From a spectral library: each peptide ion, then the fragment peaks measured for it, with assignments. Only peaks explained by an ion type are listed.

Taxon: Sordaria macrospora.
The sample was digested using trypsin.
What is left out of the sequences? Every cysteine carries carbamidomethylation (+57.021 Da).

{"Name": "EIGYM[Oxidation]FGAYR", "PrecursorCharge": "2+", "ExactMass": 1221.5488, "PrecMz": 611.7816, "mz_array": [215.139, 916.430, 136.076, 466.239, 696.346, 760.343, 980.429, 193.097, 445.207, 225.123, 175.119, 859.411, 243.133, 338.182, 129.066, 409.219, 120.081, 348.677, 592.244, 380.675, 221.092, 368.127, 282.145, 923.411, 321.155, 102.055, 300.156, 796.335, 596.282], "intensity_array": [100, 90, 69, 58, 53, 51, 47, 26, 25, 19, 17, 12, 11, 11, 10, 9, 9, 9, 8, 7, 6, 6, 6, 5, 5, 4, 4, 4, 4], "label": ["a(2)", "y(8)-CH4SO", "imm. Y", "y(4)", "y(6)-CH4SO", "y(6)", "y(8)", "internal-GY-CO", "b(4)-H2O", "b(2)-H2O", "y(1)", "y(7)-CH4SO", "b(2)", "y(2)", "internal-GA", "y(3)", "imm. F", "y(6)-CH4SO 2+", "b(5)-H2O", "y(6) 2+", "internal-GY", "internal-GYM[Oxidation]", "b(3)-H2O", "y(7)", "y(2)-NH3", "a(1)", "b(3)", "b(7)-H2O", "y(5)-NH3"]}
Match probability: 99%

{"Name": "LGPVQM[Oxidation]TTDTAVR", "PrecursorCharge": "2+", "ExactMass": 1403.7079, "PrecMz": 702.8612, "mz_array": [1038.490, 763.395, 910.430, 169.134, 974.491, 617.808, 846.431, 446.272, 662.348, 339.239, 1137.560, 175.119, 268.166, 197.129, 325.187, 1021.463, 646.319, 561.302, 1073.554, 510.743, 155.082, 254.150, 585.807, 382.209, 367.233, 345.225, 519.750, 745.385, 609.297, 495.293, 892.414, 478.265, 101.071, 127.087, 472.221, 274.188, 614.322, 608.799, 637.808, 228.135, 171.113, 578.329, 1170.605, 693.855, 569.283], "intensity_array": [100, 85, 79, 77, 67, 66, 60, 49, 41, 36, 25, 25, 24, 24, 22, 22, 20, 20, 18, 18, 17, 16, 11, 10, 10, 9, 9, 8, 8, 7, 7, 6, 6, 6, 5, 5, 5, 5, 4, 4, 4, 3, 3, 3, 2], "label": ["y(9)", "y(7)", "y(8)", "internal-PV-CO", "y(9)-CH4SO", "y(11) 2+", "y(8)-CH4SO", "y(4)", "y(6)", "a(4)", "y(10)", "y(1)", "b(3)", "internal-PV", "internal-PVQ", "y(9)-NH3", "y(12) 2+", "y(5)", "y(10)-CH4SO", "y(9)-H2O 2+", "internal-GP", "internal-GPV", "y(11)-CH4SO 2+", "internal-GPVQ", "b(4)", "y(3)", "y(9) 2+", "y(7)-H2O", "y(11)-NH3 2+", "b(5)", "y(8)-H2O", "b(5)-NH3", "imm. Q", "internal-GP-CO", "internal-PVQM[Oxidation]", "y(2)", "y(12)-CH4SO 2+", "y(11)-H2O 2+", "y(12)-NH3 2+", "internal-VQ", "b(2)", "b(6)-CH4SO", "y(11)-CH4SO", "precursor-H2O 2+", "y(10) 2+"]}
Match probability: 99%

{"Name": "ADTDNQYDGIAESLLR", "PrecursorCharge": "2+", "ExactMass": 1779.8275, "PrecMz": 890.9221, "mz_array": [973.530, 1136.595, 858.503, 688.397, 488.318, 617.361, 628.222, 175.119, 517.188, 645.246, 187.071, 500.165, 288.202, 801.483, 217.082, 136.076, 1264.661, 243.109, 403.145, 499.175, 331.125, 401.287, 288.118, 791.283, 1119.567, 459.183, 385.136, 1378.685, 159.077, 358.135, 313.114, 956.511, 808.303, 446.150, 270.109, 1118.581, 627.232, 670.388, 199.071], "intensity_array": [100, 86, 81, 78, 36, 24, 22, 21, 19, 15, 12, 12, 11, 11, 11, 9, 8, 8, 8, 7, 7, 7, 7, 6, 6, 6, 6, 5, 5, 4, 4, 4, 4, 3, 3, 2, 2, 2, 2], "label": ["y(9)", "y(10)", "y(8)", "y(6)", "y(4)", "y(5)", "b(6)-NH3", "y(1)", "b(5)", "b(6)", "b(2)", "b(5)-NH3", "y(2)", "y(7)", "internal-DT", "imm. Y", "y(11)", "internal-NQ", "b(4)", "b(5)-H2O", "internal-TDN", "y(3)", "b(3)", "b(7)-NH3", "y(10)-NH3", "internal-TDNQ", "b(4)-H2O", "y(12)", "a(2)", "internal-DNQ", "internal-TDN-H2O", "y(9)-NH3", "b(7)", "internal-DTDN", "b(3)-H2O", "y(10)-H2O", "b(6)-H2O", "y(6)-H2O", "internal-DT-H2O"]}
Match probability: 99%

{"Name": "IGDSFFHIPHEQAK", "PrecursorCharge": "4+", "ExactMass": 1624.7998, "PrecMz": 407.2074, "mz_array": [709.362, 120.081, 285.134, 822.449, 398.218, 223.155, 1106.576, 173.056, 251.150, 519.236, 432.201, 475.251, 145.061, 612.314, 563.257, 1340.667, 480.253, 129.102, 1253.638, 147.112, 130.086, 959.501, 457.240, 260.087, 175.071, 492.220, 545.279, 218.150, 242.077, 346.208, 364.162, 691.350, 257.139, 203.067, 171.113, 329.181, 804.379, 411.725, 306.658], "intensity_array": [100, 26, 25, 20, 16, 14, 14, 13, 12, 12, 11, 10, 10, 9, 9, 9, 7, 7, 6, 6, 5, 5, 5, 4, 4, 4, 4, 4, 4, 4, 4, 4, 3, 3, 3, 3, 2, 1, 1], "label": ["y(6)", "imm. F", "internal-FH", "y(7)", "internal-FHI", "internal-HI-CO", "y(9)", "internal-GD", "internal-HI", "internal-SFFH", "internal-FFH", "y(4)", "internal-GD-CO", "y(5)", "internal-PHEQA", "y(11)", "y(8) 2+", "y(1)-H2O", "y(10)", "y(1)", "y(1)-NH3", "y(8)", "y(4)-H2O", "internal-GDS", "internal-DS-CO", "internal-PHEQ", "y(9)-NH3 2+", "y(2)", "internal-GDS-H2O", "y(3)", "internal-PHE", "y(6)-H2O", "internal-FH-CO", "internal-DS", "b(2)", "y(3)-NH3", "b(7)", "y(7) 2+", "y(5) 2+"]}
Match probability: 99%